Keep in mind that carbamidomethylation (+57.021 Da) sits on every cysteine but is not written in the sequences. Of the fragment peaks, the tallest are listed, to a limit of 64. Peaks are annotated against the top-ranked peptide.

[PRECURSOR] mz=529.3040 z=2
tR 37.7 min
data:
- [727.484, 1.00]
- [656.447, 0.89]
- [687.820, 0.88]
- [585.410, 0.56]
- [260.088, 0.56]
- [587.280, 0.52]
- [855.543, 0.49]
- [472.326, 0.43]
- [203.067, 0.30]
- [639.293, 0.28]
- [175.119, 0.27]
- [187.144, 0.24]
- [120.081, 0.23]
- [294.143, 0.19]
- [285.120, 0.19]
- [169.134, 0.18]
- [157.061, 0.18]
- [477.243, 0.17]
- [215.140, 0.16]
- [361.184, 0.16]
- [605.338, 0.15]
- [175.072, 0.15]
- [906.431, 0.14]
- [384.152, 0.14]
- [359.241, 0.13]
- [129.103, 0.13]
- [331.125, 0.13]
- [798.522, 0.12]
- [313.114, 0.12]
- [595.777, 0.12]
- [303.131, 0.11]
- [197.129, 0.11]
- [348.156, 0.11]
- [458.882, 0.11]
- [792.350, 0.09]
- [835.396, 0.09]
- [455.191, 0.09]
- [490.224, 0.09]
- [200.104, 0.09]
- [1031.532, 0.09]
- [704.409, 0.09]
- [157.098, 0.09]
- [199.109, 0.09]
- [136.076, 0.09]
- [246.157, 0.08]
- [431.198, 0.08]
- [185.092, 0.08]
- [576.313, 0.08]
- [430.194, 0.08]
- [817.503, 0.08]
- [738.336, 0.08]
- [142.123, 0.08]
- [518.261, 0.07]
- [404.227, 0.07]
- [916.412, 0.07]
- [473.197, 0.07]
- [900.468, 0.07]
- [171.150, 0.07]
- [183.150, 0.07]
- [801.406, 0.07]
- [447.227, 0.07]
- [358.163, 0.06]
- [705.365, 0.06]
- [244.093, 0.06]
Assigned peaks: 175.072 = a2, 175.119 = y1, 200.104 = internal GAA, 203.067 = b2, 244.093 = internal DGA, 246.157 = y2, 260.088 = b3, 303.131 = a4, 313.114 = b4-H2O, 331.125 = b4, 359.241 = y3, 384.152 = b5-H2O, 455.191 = b6-H2O, 472.326 = y4, 473.197 = b6, 585.410 = y5, 656.447 = y6, 727.484 = y7, 798.522 = y8, 855.543 = y9
Possible identities:
1) SDGAAAILLAR | 99%
Modified residues: none
Molecular formula: C45H80N14O15
Calculated monoisotopic mass: 1056.5928 Da
Share of listed intensity explained: 48%
Species: Homo sapiens

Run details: Sampled organism(s): Homo sapiens. The method of fragmentation was HCD.